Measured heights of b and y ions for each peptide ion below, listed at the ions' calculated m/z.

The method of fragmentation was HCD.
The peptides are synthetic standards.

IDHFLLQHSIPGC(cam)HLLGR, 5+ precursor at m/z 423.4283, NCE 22
175.119	30	y1
232.140	25	y2
298.187	35	y5²⁺
303.829	174	y8³⁺
345.224	159	y3
364.526	123	b9³⁺
366.177	68	b3
378.203	25	y6²⁺
406.713	35	y7²⁺
416.221	122	y11³⁺
455.240	999	y8²⁺
458.309	124	y4
458.907	23	y12³⁺
496.602	162	y13³⁺
502.769	87	b8²⁺
511.782	112	y9²⁺
534.296	120	y14³⁺
546.285	242	b9²⁺
555.298	23	y10²⁺
583.319	128	y15³⁺
595.367	28	y5
623.827	74	y11²⁺
626.330	99	b5
755.398	28	y6
909.472	70	y8

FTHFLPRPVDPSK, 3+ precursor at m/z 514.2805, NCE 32
147.113	188	y1
234.145	189	y2
249.123	59	b2
331.198	999	y3
386.182	198	b3
446.225	8	y4
448.253	49	y8²⁺
450.248	19	b7²⁺
504.795	42	y9²⁺
533.251	78	b4
578.330	137	y10²⁺
605.822	336	b10²⁺
642.346	35	y6
646.335	43	b5
646.859	160	y11²⁺
654.348	12	b11²⁺
697.383	34	y12²⁺
697.864	40	b12²⁺
895.500	78	y8
899.489	6	b7
1008.584	34	y9
1155.652	33	y10
1210.637	7	b10

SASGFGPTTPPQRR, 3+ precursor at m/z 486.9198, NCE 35
159.076	313	b2
175.119	289	y1
246.108	19	b3
303.130	25	b4
327.196	88	y5²⁺
377.720	44	y6²⁺
428.243	32	y7²⁺
476.770	262	y8²⁺
505.281	702	y9²⁺
578.815	286	y10²⁺
607.325	373	y11²⁺
650.841	999	y12²⁺
653.384	78	y5

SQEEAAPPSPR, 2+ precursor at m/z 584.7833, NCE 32
175.119	9	y1
216.098	270	b2
272.172	39	y2
277.158	45	y5²⁺
345.140	90	b3
359.204	5	y3
456.257	63	y4
474.183	32	b4
545.220	37	b5
553.309	999	y5
616.257	28	b6
624.346	270	y6
695.383	256	y7
824.426	190	y8
897.395	4	b9
953.469	316	y9